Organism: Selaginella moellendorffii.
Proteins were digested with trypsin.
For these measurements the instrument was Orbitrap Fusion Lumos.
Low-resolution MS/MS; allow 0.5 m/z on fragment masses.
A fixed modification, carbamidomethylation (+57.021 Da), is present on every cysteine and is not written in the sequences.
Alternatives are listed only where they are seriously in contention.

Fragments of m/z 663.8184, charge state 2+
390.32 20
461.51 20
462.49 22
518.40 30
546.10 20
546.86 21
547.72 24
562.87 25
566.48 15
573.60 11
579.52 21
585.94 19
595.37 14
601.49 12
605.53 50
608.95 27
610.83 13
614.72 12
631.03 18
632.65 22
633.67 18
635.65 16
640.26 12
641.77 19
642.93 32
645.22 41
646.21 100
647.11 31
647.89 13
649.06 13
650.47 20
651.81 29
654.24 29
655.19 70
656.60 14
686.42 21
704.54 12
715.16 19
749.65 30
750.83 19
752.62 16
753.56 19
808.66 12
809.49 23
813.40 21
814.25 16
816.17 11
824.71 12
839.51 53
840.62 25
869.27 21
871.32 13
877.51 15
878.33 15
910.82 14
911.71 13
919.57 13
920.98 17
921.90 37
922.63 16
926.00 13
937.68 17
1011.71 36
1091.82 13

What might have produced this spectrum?
#1 DSITASFSGATNR (prob. 0.99)

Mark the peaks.
y_3 = 390.32; y_5 = 518.40; y_6 = 605.53; y_7 = 752.62; y_8 = 839.51; y_10 = 1011.71; y_11(2+) = 562.87; b_8 = 809.49; b_10-18 = 919.57; precursor-18(2+) = 655.19; y_8 isotope = 840.62

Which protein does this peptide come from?
Peroxidase (SELMODRAFT_272212, D8T7D4), residues 148 to 160; number of other genes with the same peptide: 1.

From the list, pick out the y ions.
y3, y5, y6, y7, y8, y10 and y11.

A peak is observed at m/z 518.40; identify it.
The peak at m/z 518.40 comes from y_5, that is, the last 5 residues (GATNR), charge 1+.